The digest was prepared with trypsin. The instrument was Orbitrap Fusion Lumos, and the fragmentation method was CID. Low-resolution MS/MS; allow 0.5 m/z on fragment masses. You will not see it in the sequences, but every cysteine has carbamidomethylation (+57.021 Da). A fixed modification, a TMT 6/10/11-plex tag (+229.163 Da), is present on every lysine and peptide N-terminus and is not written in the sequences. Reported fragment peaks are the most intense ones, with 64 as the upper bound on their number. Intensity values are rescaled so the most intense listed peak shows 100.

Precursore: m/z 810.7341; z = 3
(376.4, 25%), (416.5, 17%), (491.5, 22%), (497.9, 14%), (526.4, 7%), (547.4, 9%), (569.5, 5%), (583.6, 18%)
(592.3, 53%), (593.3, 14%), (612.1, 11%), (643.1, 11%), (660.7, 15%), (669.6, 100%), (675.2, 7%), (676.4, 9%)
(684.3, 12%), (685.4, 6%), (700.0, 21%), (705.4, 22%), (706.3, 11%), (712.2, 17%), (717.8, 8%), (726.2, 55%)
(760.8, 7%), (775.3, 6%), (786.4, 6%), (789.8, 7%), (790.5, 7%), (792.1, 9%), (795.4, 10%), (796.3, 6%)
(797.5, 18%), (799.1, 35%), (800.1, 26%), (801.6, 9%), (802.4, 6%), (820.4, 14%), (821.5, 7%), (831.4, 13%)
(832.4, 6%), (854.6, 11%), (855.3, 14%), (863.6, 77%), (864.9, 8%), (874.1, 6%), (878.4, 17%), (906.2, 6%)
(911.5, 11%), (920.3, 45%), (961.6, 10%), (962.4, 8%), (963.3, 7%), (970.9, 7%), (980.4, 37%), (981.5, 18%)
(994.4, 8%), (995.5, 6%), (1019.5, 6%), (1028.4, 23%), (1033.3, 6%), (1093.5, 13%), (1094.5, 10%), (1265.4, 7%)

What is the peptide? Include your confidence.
{"MVSHFYGNGDICDITDK": "confident"}

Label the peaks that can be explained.
- 376.4: y1+
- 416.5: b5++
- 497.9: b6++
- 526.4: b7++
- 547.4: b3+ or y7++
- 583.6: b8++
- 592.3: y3+
- 593.3: y3+ isotope
- 612.1: b9++
- 669.6: b10++
- 684.3: b4+
- 685.4: b4+ isotope
- 705.4: y4+
- 706.3: y4+ isotope
- 726.2: b11++
- 820.4: y5+
- 821.5: y5+ isotope
- 831.4: b5+
- 832.4: b5+ isotope
- 854.6: b13-H2O++
- 863.6: b13++
- 874.1: y13++
- 920.3: b14++
- 961.6: b15-H2O++
- 970.9: b15++
- 980.4: y6+
- 981.5: y6+ isotope
- 994.4: b6+
- 995.5: b6+ isotope
- 1028.4: b16++
- 1093.5: y7+
- 1094.5: y7+ isotope
- 1265.4: y9+

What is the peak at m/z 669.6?
The peak at m/z 669.6 is assigned to b10++, which represents the first 10 residues (MVSHFYGNGD), charge 2+.

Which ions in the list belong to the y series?
y1, y3, y4, y5, y6, y7, y9 and y13.